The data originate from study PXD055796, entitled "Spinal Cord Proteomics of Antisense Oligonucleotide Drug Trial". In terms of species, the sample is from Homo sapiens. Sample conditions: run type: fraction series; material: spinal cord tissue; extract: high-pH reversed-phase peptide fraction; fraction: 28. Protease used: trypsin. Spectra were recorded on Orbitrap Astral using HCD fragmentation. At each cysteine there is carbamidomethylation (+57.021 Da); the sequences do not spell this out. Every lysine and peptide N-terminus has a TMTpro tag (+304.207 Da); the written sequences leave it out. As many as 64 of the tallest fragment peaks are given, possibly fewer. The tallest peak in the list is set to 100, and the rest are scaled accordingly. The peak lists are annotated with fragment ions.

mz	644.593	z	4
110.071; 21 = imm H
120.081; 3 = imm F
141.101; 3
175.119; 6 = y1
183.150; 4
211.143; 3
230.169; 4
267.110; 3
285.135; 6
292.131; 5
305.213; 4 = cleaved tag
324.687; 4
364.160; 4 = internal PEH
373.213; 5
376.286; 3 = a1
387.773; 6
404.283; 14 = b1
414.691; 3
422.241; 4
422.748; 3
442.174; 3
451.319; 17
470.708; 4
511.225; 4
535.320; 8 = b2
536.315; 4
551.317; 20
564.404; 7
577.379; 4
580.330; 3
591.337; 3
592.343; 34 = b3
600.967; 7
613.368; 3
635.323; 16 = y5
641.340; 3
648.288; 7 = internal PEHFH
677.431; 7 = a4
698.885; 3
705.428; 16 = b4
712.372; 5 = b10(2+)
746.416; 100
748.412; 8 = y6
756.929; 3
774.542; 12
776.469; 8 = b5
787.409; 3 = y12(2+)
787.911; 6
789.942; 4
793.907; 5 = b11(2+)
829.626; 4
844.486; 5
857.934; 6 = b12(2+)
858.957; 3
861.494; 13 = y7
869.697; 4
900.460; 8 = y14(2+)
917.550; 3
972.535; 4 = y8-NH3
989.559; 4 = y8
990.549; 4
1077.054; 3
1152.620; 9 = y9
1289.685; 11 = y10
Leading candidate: VMGLAPEHFHYQILNQAFR (near certain, 99%)
Modified residues: only the fixed ones; Matched intensity: 44%; Bonds covered: 13 of 18; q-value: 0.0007; From protein: Haloacid dehalogenase-like hydrolase domain-containing protein 2 (HDHD2, Q9H0R4); Residues: 114-132; Precursor neutral mass: 2574.343 Da